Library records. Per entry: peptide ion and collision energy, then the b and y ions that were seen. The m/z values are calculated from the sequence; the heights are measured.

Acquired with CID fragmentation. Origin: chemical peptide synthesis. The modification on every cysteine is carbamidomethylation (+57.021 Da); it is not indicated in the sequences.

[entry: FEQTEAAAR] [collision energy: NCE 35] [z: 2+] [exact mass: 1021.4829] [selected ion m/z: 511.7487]
peak|ProductMz|height|Ion
1|746.38|100|y7+
2|618.32|73|y6+
3|277.12|55|b2+
4|388.23|48|y4+
5|373.69|33|y7++
6|405.18|28|b3+
7|317.19|19|y3+
8|246.16|18|y2+
9|517.27|18|y5+
10|635.27|15|b5+
11|438.21|13|y8++
12|777.34|8|b7+
13|175.12|6|y1+
14|706.30|6|b6+
15|848.38|4|b8+
16|875.42|3|y8+

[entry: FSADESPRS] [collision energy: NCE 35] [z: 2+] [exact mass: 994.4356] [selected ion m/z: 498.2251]
peak|ProductMz|height|Ion
1|761.34|100|y7+
2|446.24|62|y4+
3|690.31|43|y6+
4|445.70|34|b8++
5|575.28|31|y5+
6|235.11|29|b2+
7|421.17|23|b4+
8|359.20|21|y3+
9|848.37|19|y8+
10|288.14|17|y5++
11|550.21|12|b5+
12|381.17|10|y7++
13|424.69|10|y8++
14|890.40|8|b8+
15|637.25|7|b6+
16|734.30|4|b7+
17|306.14|3|b3+
18|262.15|2|y2+

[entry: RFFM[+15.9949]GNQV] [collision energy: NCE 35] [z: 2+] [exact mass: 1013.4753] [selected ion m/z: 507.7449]
peak|ProductMz|height|Ion
1|449.21|100|b7++
2|598.28|14|b4+
3|769.35|12|b6+
4|385.18|10|b6++
5|897.40|9|b7+
6|451.25|8|b3+
7|417.21|6|y4+
8|564.24|5|y5+
9|246.14|4|y2+
10|299.64|2|b4++
11|304.18|2|b2+
12|655.30|2|b5+
13|711.31|1|y6+

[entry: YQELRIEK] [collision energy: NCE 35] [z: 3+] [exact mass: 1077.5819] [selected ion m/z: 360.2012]
peak|ProductMz|height|Ion
1|394.24|100|y6++
2|458.27|38|y7++
3|329.72|30|y5++
4|147.11|21|y1+
5|292.13|20|b2+
6|421.17|8|b3+
7|466.75|7|b7++
8|345.68|4|b5++
9|273.17|3|y4++
10|402.22|3|b6++
11|276.16|2|y2+
12|389.24|2|y3+

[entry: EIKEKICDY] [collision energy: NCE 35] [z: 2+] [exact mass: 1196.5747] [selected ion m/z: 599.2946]
peak|ProductMz|height|Ion
1|500.27|100|b4+
2|534.77|71|y8++
3|508.76|47|b8++
4|478.23|41|y7++
5|827.36|25|y6+
6|457.14|17|y3+
7|698.32|17|y5+
8|955.46|15|y7+
9|297.11|7|y2+
10|570.22|5|y4+
11|741.45|5|b6+
12|371.23|3|b3+
13|628.37|3|b5+
14|901.48|3|b7+
15|182.08|2|y1+
16|1016.51|2|b8+
17|243.13|1|b2+
18|451.24|1|b7++